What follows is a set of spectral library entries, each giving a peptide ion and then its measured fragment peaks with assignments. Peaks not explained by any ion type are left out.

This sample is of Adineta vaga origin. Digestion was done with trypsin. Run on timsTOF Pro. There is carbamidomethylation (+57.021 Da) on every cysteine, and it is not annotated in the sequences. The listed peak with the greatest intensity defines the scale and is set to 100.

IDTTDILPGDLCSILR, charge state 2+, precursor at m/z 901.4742
• 270.11/4 = int PGD
• 288.20/3 = y2
• 413.20/3 = b4-H2O
• 431.22/5 = b4
• 433.16/7 = int DTTD
• 443.25/4 = int TDIL
• 518.25/5 = a5
• 528.23/15 = b5-H2O
• 546.24/42 = b5
• 572.32/3 = y10(2+)
• 631.33/13 = y5-NH3
• 641.32/13 = b6-H2O
• 659.33/48 = b6
• 744.42/5 = y6-NH3
• 754.40/9 = b7-H2O
• 761.43/7 = y6
• 772.41/19 = b7
• 787.42/9 = y14(2+)
• 933.48/9 = y8
• 1030.53/100 = y9
• 1143.62/26 = y10
• 1256.71/3 = y11
• 1371.73/3 = y12
Reliability: confident, 99%

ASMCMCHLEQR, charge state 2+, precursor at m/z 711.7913
• 303.17/7 = y2
• 414.21/6 = y3-H2O
• 432.14/14 = b4-H2O
• 432.22/29 = y3
• 540.23/5 = int CHLE
• 545.31/38 = y4
• 567.24/62 = y8(2+)
• 589.17/6 = int CMCH
• 632.76/25 = y9(2+)
• 665.34/8 = y5-NH3
• 676.27/51 = y10(2+)
• 682.36/51 = y5
• 702.79/22 = prec-H2O(2+)
• 842.39/100 = y6
• 973.43/33 = y7
• 991.37/10 = b8
• 1133.46/11 = y8
Reliability: confident, 99%

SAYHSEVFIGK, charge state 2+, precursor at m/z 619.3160
• 316.15/11 = int SEV
• 317.22/24 = y3
• 431.20/18 = a4
• 449.75/9 = y8-H2O(2+)
• 458.75/64 = y8(2+)
• 459.20/30 = b4
• 463.22/13 = int SEVF
• 464.29/26 = y4
• 531.28/10 = y9-H2O(2+)
• 540.28/52 = y9(2+)
• 546.23/29 = b5
• 563.35/28 = y5
• 575.80/8 = y10(2+)
• 610.31/19 = prec-H2O(2+)
• 610.82/26 = prec-H2O(2+) M+1
• 611.32/27 = prec-H2O(2+) M+2
• 647.28/9 = a6
• 657.26/23 = b6-H2O
• 675.27/75 = b6
• 692.40/23 = y6
• 746.34/19 = a7
• 756.33/14 = b7-H2O
• 774.34/89 = b7
• 779.43/100 = y7
• 893.41/25 = a8
• 903.40/17 = b8-H2O
• 916.49/57 = y8
• 921.42/97 = b8
• 1034.49/19 = b9
• 1079.55/16 = y9
• 1091.52/9 = b10
Reliability: confident, 99%